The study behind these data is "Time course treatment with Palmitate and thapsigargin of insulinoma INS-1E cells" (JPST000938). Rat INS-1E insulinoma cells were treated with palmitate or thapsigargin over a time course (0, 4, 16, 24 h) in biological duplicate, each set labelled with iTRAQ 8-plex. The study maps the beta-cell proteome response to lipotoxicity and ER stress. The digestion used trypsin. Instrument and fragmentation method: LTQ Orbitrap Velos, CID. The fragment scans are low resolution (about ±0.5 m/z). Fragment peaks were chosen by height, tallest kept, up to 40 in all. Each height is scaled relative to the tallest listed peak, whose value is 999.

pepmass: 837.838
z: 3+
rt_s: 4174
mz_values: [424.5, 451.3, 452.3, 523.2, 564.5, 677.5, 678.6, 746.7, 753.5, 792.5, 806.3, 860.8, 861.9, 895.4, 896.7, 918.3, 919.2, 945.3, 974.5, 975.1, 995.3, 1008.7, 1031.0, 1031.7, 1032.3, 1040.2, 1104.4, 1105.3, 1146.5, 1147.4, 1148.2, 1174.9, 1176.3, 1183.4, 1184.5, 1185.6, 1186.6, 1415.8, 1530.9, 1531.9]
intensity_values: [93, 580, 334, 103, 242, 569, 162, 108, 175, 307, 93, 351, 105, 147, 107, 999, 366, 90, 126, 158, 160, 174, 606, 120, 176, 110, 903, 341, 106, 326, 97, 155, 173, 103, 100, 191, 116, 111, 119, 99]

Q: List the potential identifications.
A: [iTRAQ8plex]-FATEAAITILRIDDLIK[iTRAQ8plex]
Confidence: secure
Other contenders: none found

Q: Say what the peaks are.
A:
451.3 → y_1
564.5 → y_2
677.5 → y_3
792.5 → y_4
995.3 → y_15²⁺
523.2 → b_2
753.5 → b_4
895.4 → b_6
1008.7 → b_7
746.7 → b_11²⁺
860.8 → b_13²⁺
918.3 → b_14²⁺
974.5 → b_15²⁺
1031.0 → y_16²⁺ or b_16²⁺
678.6 → y_3 isotope

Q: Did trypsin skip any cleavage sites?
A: 1 missed: after R11.

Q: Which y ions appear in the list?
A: y1, y2, y3, y4 and y15.

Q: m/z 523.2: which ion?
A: m/z 523.2 is due to b_2, that is, the first 2 residues (FA), charge 1+.